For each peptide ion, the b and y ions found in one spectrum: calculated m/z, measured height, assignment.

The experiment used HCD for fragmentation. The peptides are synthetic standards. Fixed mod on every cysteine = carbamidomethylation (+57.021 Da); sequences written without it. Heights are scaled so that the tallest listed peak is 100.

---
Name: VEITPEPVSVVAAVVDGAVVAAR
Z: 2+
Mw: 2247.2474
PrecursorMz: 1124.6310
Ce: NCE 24
MZ: [175.12, 229.12, 317.19, 342.20, 416.26, 443.25, 643.39, 669.35, 758.42, 857.48, 865.47, 903.51, 952.50, 954.03, 956.55, 1010.58, 1027.59, 1051.57, 1098.63, 1150.64, 1197.69, 1292.71, 1383.80, 1391.78, 1579.92, 1806.01]
int: [7, 7, 6, 12, 5, 35, 17, 21, 32, 46, 7, 100, 5, 33, 21, 7, 25, 13, 30, 12, 24, 13, 20, 16, 25, 30]
annotation: ["y1", "b2", "y3", "b3", "y4", "b4", "y7", "b6", "y8", "y9", "b8", "y19(2+)", "b9", "y20(2+)", "y10", "y21(2+)", "y11", "b10", "y12", "b11", "y13", "b13", "y15", "b14", "y17", "y19"]

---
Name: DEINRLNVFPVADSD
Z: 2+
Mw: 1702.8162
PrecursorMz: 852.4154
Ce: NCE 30
MZ: [134.04, 221.08, 245.08, 336.10, 358.16, 407.14, 428.22, 477.75, 506.21, 551.29, 599.81, 603.26, 628.30, 741.39, 742.38, 750.33, 855.43, 954.50, 1101.57, 1297.69, 1346.67, 1368.73, 1483.75]
int: [2, 29, 5, 4, 1, 10, 2, 7, 2, 5, 7, 68, 7, 5, 1, 25, 12, 46, 100, 18, 2, 7, 5]
annotation: ["y1", "y2", "b2", "y3", "b3", "y4", "b7(2+)", "b8(2+)", "y5", "b9(2+)", "b10(2+)", "y6", "b5", "b6", "b13(2+)", "y7", "b7", "b8", "b9", "b11", "y12", "b12", "b13"]

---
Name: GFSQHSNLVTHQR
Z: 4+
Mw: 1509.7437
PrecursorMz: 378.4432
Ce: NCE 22
MZ: [205.10, 220.62, 271.15, 303.18, 320.68, 364.53, 377.22, 407.21, 436.23, 440.24, 477.76, 485.25, 541.28, 546.29, 640.35]
int: [9, 3, 5, 4, 2, 11, 2, 2, 100, 8, 7, 3, 28, 27, 4]
annotation: ["b2", "y3(2+)", "y4(2+)", "y2", "y5(2+)", "y9(3+)", "y6(2+)", "y10(3+)", "y11(3+)", "y3", "y8(2+)", "y12(3+)", "y4", "y9(2+)", "y5"]

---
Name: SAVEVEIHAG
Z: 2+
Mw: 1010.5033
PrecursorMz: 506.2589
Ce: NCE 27
MZ: [147.08, 159.08, 258.14, 284.14, 387.19, 397.22, 427.22, 433.22, 486.26, 526.26, 615.30, 625.33, 754.37, 853.44, 924.48]
int: [3, 56, 32, 40, 19, 18, 27, 2, 4, 32, 3, 86, 100, 43, 4]
annotation: ["y2", "b2", "b3", "y3", "b4", "y4", "y8(2+)", "b8(2+)", "b5", "y5", "b6", "y6", "y7", "y8", "y9"]

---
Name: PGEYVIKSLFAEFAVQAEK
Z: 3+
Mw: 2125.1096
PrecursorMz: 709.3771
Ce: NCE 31
MZ: [147.11, 155.08, 276.16, 284.12, 347.19, 396.72, 437.74, 447.19, 461.24, 475.25, 494.28, 546.26, 567.81, 574.32, 603.33, 645.36, 659.34, 667.85, 734.40, 741.39, 776.91, 787.43, 790.94, 792.43, 826.44, 840.47, 874.47, 921.47, 922.00, 986.52, 987.55, 992.50, 1015.04, 1134.62, 1139.57, 1205.66, 1252.66, 1334.70, 1339.69, 1467.78, 1580.87]
int: [24, 54, 17, 94, 39, 9, 16, 71, 2, 49, 10, 100, 2, 61, 3, 80, 82, 13, 23, 8, 7, 12, 18, 96, 2, 11, 9, 63, 15, 10, 15, 72, 26, 8, 46, 6, 11, 7, 23, 6, 2]
annotation: ["y1", "b2", "y2", "b3", "y3", "y7(2+)", "b8(2+)", "b4", "y8(2+)", "y4", "b9(2+)", "b5", "b10(2+)", "y5", "b11(2+)", "y6", "b6", "b12(2+)", "y13(2+)", "b13(2+)", "b14(2+)", "b7", "y14(2+)", "y7", "b15(2+)", "y15(2+)", "b8", "y8", "y16(2+)", "y17(2+)", "b9", "y9", "y18(2+)", "b10", "y10", "b11", "y11", "b12", "y12", "y13", "y14"]

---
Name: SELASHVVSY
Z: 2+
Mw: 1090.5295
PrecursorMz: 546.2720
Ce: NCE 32
MZ: [182.08, 217.08, 269.11, 313.15, 330.17, 362.68, 368.18, 401.20, 488.24, 604.31, 625.29, 691.34, 724.36, 762.38, 823.43, 875.46, 910.46]
int: [74, 100, 76, 3, 14, 3, 1, 2, 2, 6, 31, 8, 52, 17, 33, 24, 9]
annotation: ["y1", "b2", "y2", "b6(2+)", "b3", "b7(2+)", "y3", "b4", "b5", "y5", "b6", "y6", "b7", "y7", "b8", "y8", "b9"]

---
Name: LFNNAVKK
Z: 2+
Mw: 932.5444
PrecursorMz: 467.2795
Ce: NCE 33
MZ: [147.11, 261.16, 275.21, 337.20, 374.28, 375.20, 410.74, 445.31, 559.36, 560.28, 673.40, 787.45, 820.47]
int: [20, 18, 33, 3, 13, 3, 29, 12, 23, 5, 100, 1, 60]
annotation: ["y1", "b2", "y2", "y6(2+)", "y3", "b3", "y7(2+)", "y4", "y5", "b5", "y6", "b7", "y7"]

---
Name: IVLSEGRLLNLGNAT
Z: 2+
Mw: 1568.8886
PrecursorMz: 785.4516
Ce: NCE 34
MZ: [120.07, 191.10, 213.16, 305.15, 326.24, 362.17, 413.28, 434.77, 475.25, 542.32, 548.33, 589.29, 604.87, 725.92, 755.44, 868.53, 981.61, 1028.58, 1095.65, 1157.63, 1208.74, 1244.66, 1265.76, 1357.74, 1379.80, 1456.81]
int: [7, 12, 100, 2, 10, 2, 3, 1, 2, 1, 4, 2, 2, 3, 15, 10, 18, 16, 33, 8, 11, 28, 14, 33, 7, 2]
annotation: ["y1", "y2", "b2", "y3", "b3", "y4", "b4", "b8(2+)", "y5", "b5", "b10(2+)", "y6", "b11(2+)", "b14(2+)", "b7", "b8", "b9", "y10", "b10", "y11", "b11", "y12", "b12", "y13", "b13", "y14"]

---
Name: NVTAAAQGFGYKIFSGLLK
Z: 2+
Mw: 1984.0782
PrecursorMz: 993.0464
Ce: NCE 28
MZ: [147.11, 214.12, 260.20, 315.17, 373.28, 386.20, 430.30, 457.24, 517.33, 528.28, 604.81, 656.34, 661.35, 664.40, 665.38, 713.36, 729.41, 764.93, 777.49, 800.45, 806.91, 835.97, 860.43, 863.45, 886.49, 905.58, 917.45, 919.99, 936.02, 1068.65, 1080.51, 1125.67, 1208.61, 1272.74, 1321.69, 1329.76, 1457.82, 1468.76, 1528.85, 1599.89, 1670.93, 1725.90, 1771.97]
int: [11, 35, 23, 21, 4, 18, 11, 37, 21, 29, 1, 19, 3, 27, 5, 10, 11, 22, 13, 25, 8, 33, 13, 9, 100, 14, 5, 4, 11, 9, 7, 38, 3, 16, 12, 68, 29, 7, 35, 18, 8, 2, 6]
annotation: ["y1", "b2", "y2", "b3", "y3", "b4", "y4", "b5", "y5", "b6", "b12(2+)", "b7", "b13(2+)", "y6", "y12(2+)", "b8", "y13(2+)", "y14(2+)", "y7", "y15(2+)", "b16(2+)", "y16(2+)", "b9", "b17(2+)", "y17(2+)", "y8", "b10", "b18(2+)", "y18(2+)", "y9", "b11", "y10", "b12", "y11", "b13", "y12", "y13", "b14", "y14", "y15", "y16", "b17", "y17"]

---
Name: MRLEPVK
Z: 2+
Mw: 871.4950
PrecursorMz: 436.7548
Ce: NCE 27
MZ: [147.11, 246.18, 265.64, 288.15, 314.17, 343.23, 363.70, 401.23, 530.28, 585.36, 627.33, 726.40]
int: [69, 5, 7, 4, 39, 28, 2, 2, 82, 4, 19, 100]
annotation: ["y1", "y2", "b4(2+)", "b2", "b5(2+)", "y3", "b6(2+)", "b3", "b4", "y5", "b5", "b6"]